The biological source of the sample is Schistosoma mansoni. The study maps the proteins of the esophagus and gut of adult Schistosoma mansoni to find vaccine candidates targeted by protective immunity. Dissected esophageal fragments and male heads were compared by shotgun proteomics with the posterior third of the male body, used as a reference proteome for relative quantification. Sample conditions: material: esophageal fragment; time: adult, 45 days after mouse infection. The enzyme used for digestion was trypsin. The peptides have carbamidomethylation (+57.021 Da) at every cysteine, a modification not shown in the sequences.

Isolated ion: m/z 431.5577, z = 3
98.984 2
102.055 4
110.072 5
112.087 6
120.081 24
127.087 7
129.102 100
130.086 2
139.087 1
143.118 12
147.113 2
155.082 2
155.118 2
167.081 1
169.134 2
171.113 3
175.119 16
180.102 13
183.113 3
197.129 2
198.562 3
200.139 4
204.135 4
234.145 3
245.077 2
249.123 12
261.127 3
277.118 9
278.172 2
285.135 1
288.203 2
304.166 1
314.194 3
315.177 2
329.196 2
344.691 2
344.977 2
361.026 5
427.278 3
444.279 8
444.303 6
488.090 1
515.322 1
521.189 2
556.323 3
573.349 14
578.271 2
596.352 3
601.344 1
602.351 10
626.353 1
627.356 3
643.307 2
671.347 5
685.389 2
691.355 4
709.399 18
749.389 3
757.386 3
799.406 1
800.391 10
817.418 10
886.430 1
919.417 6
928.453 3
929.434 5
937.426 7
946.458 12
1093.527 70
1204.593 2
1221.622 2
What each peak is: 175.119 [y1]; 444.303 [y3]; 573.349 [y4]; 344.691 [y5 2+]; 817.418 [y6]; 946.458 [y7]; 1093.527 [y8]; 1221.622 [y9]; 200.139 [b2]; 314.194 [y2-NH3]; 427.278 [y3-NH3]; 556.323 [y4-NH3]; 278.172 [y4-H2O 2+]; 671.347 [y5-NH3]; 799.406 [y6-H2O]; 800.391 [y6-NH3]; 928.453 [y7-H2O]; 929.434 [y7-NH3]; 1204.593 [y9-NH3]; 183.113 [b2-NH3]; 329.196 [b3-H2O]; 245.077 [int ED]; 249.123 [int FE-CO]; 277.118 [int FE]; 521.189 [int FEED]; 102.055 [E immonium]; 112.087 [R-NH3 immonium]; 120.081 [F immonium]
Putative IDs:
  AKFEEDEIRR: confident, 99%
Modified residues: none
Chemical formula: C55H89N17O19
Calculated mass: 1291.6521 Da
Mass error: -0.6 ppm
Backbone bonds with an ion: 8 of 9
Protein: Ubx6(Yeast)-related (G4VBJ2)
Location: 152-161
Order not fixed by the main ion series: I8-R9